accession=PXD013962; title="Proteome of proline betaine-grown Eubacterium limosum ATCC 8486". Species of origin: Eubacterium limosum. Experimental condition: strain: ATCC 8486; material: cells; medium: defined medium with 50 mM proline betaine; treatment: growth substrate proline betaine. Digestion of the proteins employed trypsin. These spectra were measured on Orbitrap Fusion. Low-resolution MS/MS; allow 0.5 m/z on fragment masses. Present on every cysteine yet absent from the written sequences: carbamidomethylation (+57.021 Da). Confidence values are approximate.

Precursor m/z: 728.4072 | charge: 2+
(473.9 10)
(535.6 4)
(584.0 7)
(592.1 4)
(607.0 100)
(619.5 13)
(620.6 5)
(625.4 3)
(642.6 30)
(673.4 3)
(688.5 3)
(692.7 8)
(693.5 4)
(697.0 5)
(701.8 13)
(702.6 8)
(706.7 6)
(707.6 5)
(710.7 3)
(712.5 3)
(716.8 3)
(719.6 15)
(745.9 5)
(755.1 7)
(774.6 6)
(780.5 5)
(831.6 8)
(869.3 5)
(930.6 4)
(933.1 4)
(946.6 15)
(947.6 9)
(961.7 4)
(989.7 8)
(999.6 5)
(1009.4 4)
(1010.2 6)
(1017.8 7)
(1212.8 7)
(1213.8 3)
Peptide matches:
  ATAPGQVTLEDILK | probable, 90%
Monoisotopic mass: 1454.7981 Da
Mass error: +1.2 ppm
Explained intensity: 47%
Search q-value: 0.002
Source protein: 3-dehydroquinate dehydratase (aroD, A0ABT5UUH1)
Location: 218-231
Taxon: Eubacterium limosum
Neutral mass: 1454.800 Da
Assigned peaks: 831.6 is y7, 930.6 is y8, 1212.8 is y11, 607.0 is y11^2, 642.6 is y12^2, 625.4 is b7, 712.5 is y6-H2O, 719.6 is precursor-H2O^2, 1213.8 is y11 13C